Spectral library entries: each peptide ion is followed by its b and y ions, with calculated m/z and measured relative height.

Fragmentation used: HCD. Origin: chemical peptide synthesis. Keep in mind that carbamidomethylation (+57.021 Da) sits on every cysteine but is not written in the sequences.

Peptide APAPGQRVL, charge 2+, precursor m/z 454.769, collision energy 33
132.102 (6) [y1]; 169.097 (467) [b2]; 231.170 (2) [y2]; 240.134 (110) [b3]; 335.206 (526) [y6²⁺];
337.187 (3) [b4]; 370.724 (27) [y7²⁺]; 387.271 (13) [y3]; 389.222 (1) [b8²⁺]; 394.208 (1) [b5];
419.251 (49) [y8²⁺]; 515.330 (33) [y4]; 522.267 (5) [b6]; 572.352 (185) [y5]; 669.404 (1000) [y6];
678.368 (2) [b7]; 740.441 (350) [y7]; 777.437 (1) [b8]; 837.494 (42) [y8]

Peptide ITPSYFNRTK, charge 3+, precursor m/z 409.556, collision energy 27
147.113 (18) [y1]; 215.139 (216) [b2]; 248.160 (13) [y2]; 333.190 (11) [y5²⁺]; 404.262 (16) [y3];
414.722 (71) [y6²⁺]; 458.238 (172) [y7²⁺]; 506.764 (1000) [y8²⁺]; 518.305 (81) [y4]; 540.777 (2) [b9²⁺];
557.288 (144) [y9²⁺]; 562.287 (36) [b5]; 665.373 (160) [y5]; 823.398 (2) [b7]; 828.436 (168) [y6];
915.468 (232) [y7]; 1012.521 (3) [y8]

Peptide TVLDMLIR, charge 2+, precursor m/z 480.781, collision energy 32
175.119 (88) [y1]; 201.123 (316) [b2]; 266.667 (2) [y4²⁺]; 288.203 (32) [y2]; 314.207 (8) [b3];
380.723 (5) [y6²⁺]; 401.287 (50) [y3]; 429.234 (8) [b4]; 532.328 (308) [y4]; 647.354 (310) [y5];
760.439 (1000) [y6]; 859.507 (28) [y7]

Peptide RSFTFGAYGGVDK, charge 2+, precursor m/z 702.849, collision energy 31
147.113 (587) [y1]; 262.140 (1000) [y2]; 361.208 (130) [y3]; 384.195 (34) [b7²⁺]; 391.209 (37) [b3];
418.230 (195) [y4]; 465.727 (63) [b8²⁺]; 475.251 (393) [y5]; 492.257 (70) [b4]; 494.238 (167) [b9²⁺];
522.749 (79) [b10²⁺]; 572.283 (20) [b11²⁺]; 638.314 (264) [y6]; 639.325 (167) [b5]; 696.346 (143) [b6];
709.352 (73) [y7]; 766.373 (96) [y8]; 767.383 (616) [b7]; 913.441 (92) [y9]; 930.447 (414) [b8];
987.468 (269) [b9]; 1014.489 (35) [y10]; 1044.490 (697) [b10]; 1143.558 (562) [b11]; 1161.557 (36) [y11];
1248.589 (61) [y12]; 1258.585 (713) [b12]

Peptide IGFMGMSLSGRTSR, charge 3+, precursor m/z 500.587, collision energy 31
171.113 (63) [b2]; 175.119 (38) [y1]; 318.181 (73) [b3]; 363.199 (9) [y3]; 388.722 (10) [y7²⁺];
432.238 (41) [y8²⁺]; 497.759 (57) [y9²⁺]; 526.269 (621) [y10²⁺]; 591.790 (453) [y11²⁺]; 663.353 (4) [y6];
665.324 (299) [y12²⁺]; 693.834 (1000) [y13²⁺]; 863.469 (4) [y8]; 1051.531 (4) [y10]

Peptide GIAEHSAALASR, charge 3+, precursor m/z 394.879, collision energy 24
167.098 (4) [y3²⁺]; 171.113 (121) [b2]; 175.119 (25) [y1]; 223.640 (19) [y4²⁺]; 242.150 (7) [b3];
259.158 (2) [y5²⁺]; 262.151 (48) [y2]; 333.188 (187) [y3]; 333.664 (2) [b7²⁺]; 369.182 (2) [b8²⁺];
406.722 (465) [y8²⁺]; 446.272 (105) [y4]; 471.244 (63) [y9²⁺]; 506.762 (1000) [y10²⁺]; 508.251 (5) [b5];
517.309 (106) [y5]; 563.304 (3) [y11²⁺]; 588.346 (101) [y6]; 595.283 (5) [b6]; 666.321 (18) [b7];
675.378 (225) [y7]; 737.358 (52) [b8]; 812.437 (36) [y8]; 850.442 (3) [b9]; 941.480 (1) [y9]

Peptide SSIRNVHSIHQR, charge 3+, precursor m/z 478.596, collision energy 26
175.119 (223) [y1]; 220.622 (245) [y3²⁺]; 389.209 (229) [y6²⁺]; 397.717 (982) [b7²⁺]; 440.236 (476) [y3];
441.233 (643) [b8²⁺]; 553.320 (260) [y4]; 630.358 (232) [y10²⁺]; 640.353 (1000) [y5]; 657.368 (595) [b6]

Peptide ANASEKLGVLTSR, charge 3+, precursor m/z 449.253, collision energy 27
175.119 (36) [y1]; 182.103 (13) [y3²⁺]; 186.087 (428) [b2]; 238.645 (94) [y4²⁺]; 257.124 (79) [b3];
262.151 (87) [y2]; 288.179 (11) [y5²⁺]; 344.156 (4) [b4]; 363.199 (490) [y3]; 373.232 (4) [y7²⁺];
386.203 (4) [b8²⁺]; 437.279 (157) [y8²⁺]; 473.199 (10) [b5]; 476.283 (576) [y4]; 501.801 (145) [y9²⁺];
545.317 (521) [y10²⁺]; 575.351 (98) [y5]; 580.835 (1000) [y11²⁺]; 586.320 (35) [b12²⁺]; 632.373 (527) [y6];
637.857 (210) [y12²⁺]; 714.378 (11) [b7]; 745.457 (329) [y7]; 771.400 (54) [b8]; 870.468 (49) [b9];
873.552 (47) [y8]; 1002.594 (13) [y9]